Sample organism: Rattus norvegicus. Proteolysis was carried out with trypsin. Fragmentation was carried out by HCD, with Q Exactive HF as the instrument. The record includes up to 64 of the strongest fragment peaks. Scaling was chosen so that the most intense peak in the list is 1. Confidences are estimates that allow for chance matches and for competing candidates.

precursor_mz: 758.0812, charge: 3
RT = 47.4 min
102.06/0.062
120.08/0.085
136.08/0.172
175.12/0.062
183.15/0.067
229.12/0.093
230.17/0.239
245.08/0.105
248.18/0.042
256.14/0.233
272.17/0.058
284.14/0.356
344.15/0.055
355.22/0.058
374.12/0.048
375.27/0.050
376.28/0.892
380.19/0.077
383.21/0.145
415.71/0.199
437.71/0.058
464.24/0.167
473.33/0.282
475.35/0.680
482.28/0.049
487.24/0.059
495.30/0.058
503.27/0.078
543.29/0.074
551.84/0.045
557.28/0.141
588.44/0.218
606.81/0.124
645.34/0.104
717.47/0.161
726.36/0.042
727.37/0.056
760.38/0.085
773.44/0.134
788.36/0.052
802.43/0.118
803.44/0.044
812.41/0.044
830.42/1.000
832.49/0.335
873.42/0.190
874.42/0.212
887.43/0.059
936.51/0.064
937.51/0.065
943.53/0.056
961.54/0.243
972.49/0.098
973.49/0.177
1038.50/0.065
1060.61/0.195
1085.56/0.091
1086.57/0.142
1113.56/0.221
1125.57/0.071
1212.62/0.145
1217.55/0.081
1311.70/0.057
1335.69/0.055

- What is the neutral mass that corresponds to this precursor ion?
  Take the m/z, subtract 1.00728, multiply what remains by 3, and you get 2271.222 Da.

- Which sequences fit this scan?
  [TMT6plex]-AGTGENAPWVVEDELVK[TMT6plex]
Confidence: 99%

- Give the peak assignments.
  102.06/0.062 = immonium E
120.08/0.085 = ?
136.08/0.172 = ?
175.12/0.062 = ?
183.15/0.067 = ?
229.12/0.093 = internal VE
230.17/0.239 = intact tag
245.08/0.105 = internal ED
248.18/0.042 = ?
256.14/0.233 = internal PW-CO
272.17/0.058 = ?
284.14/0.356 = internal PW
344.15/0.055 = internal VED
355.22/0.058 = ?
374.12/0.048 = internal EDE
375.27/0.050 = ?
376.28/0.892 = y1
380.19/0.077 = ?
383.21/0.145 = internal PWV
415.71/0.199 = ?
437.71/0.058 = ?
464.24/0.167 = ?
473.33/0.282 = ?
475.35/0.680 = y2
482.28/0.049 = internal PWVV
487.24/0.059 = ?
495.30/0.058 = ?
503.27/0.078 = ?
543.29/0.074 = ?
551.84/0.045 = ?
557.28/0.141 = ?
588.44/0.218 = y3
606.81/0.124 = ?
645.34/0.104 = b5
717.47/0.161 = y4
726.36/0.042 = ?
727.37/0.056 = ?
760.38/0.085 = ?
773.44/0.134 = ?
788.36/0.052 = ?
802.43/0.118 = a7
803.44/0.044 = ?
812.41/0.044 = b7-H2O
830.42/1.000 = b7
832.49/0.335 = y5
873.42/0.190 = ?
874.42/0.212 = ?
887.43/0.059 = ?
936.51/0.064 = ?
937.51/0.065 = ?
943.53/0.056 = y6-H2O
961.54/0.243 = y6
972.49/0.098 = ?
973.49/0.177 = ?
1038.50/0.065 = ?
1060.61/0.195 = y7
1085.56/0.091 = a9
1086.57/0.142 = ?
1113.56/0.221 = b9
1125.57/0.071 = ?
1212.62/0.145 = b10
1217.55/0.081 = ?
1311.70/0.057 = b11
1335.69/0.055 = ?

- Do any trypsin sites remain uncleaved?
  Missed cleavages: none.

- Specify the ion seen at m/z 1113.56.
  m/z 1113.56 corresponds to b9, i.e. the first 9 residues (AGTGENAPW), charge 1+.

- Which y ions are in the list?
  y1, y2, y3, y4, y5, y6 and y7.

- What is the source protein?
  Tyrosine-protein kinase BAZ1B (Baz1b, A6J0E2), residues 263 to 279.